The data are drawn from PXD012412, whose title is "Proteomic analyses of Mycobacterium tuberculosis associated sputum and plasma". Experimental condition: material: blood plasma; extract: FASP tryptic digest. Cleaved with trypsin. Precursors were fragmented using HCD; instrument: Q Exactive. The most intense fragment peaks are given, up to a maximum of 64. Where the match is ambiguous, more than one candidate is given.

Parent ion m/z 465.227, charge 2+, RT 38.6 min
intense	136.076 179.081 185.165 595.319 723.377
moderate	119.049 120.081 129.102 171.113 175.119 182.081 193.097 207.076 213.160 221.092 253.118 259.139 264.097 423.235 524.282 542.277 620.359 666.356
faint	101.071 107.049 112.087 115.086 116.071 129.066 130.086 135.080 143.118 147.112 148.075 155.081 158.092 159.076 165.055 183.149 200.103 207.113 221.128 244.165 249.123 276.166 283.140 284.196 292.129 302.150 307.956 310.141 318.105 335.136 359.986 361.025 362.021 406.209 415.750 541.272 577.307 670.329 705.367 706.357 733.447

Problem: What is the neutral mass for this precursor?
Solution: The expression (m/z − 1.00728) × 2 evaluates to 928.439 Da.

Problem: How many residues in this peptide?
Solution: Its length is 8 residues.

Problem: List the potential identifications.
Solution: (carb)-YGAATFTR 85%

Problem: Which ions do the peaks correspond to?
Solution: internal-GA-CO 101.071; imm. R-NH3 112.087; imm. F 120.081; internal-GA 129.066; imm. Y 136.076; y(1)-NH3 158.092; y(1) 175.119; a(1) 179.081; internal-GAA 200.103; b(1) 207.076; internal-TF-CO 221.128; internal-TF 249.123; y(2)-NH3 259.139; b(2) 264.097; y(2) 276.166; b(3) 335.136; y(3)-NH3 406.209; y(3) 423.235; y(4) 524.282; y(5)-H2O 577.307; y(5) 595.319; y(6) 666.356; y(7)-H2O 705.367; y(7)-NH3 706.357; y(7) 723.377

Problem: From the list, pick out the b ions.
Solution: b1, b2 and b3.

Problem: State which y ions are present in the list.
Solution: y1, y2, y3, y4, y5, y6 and y7.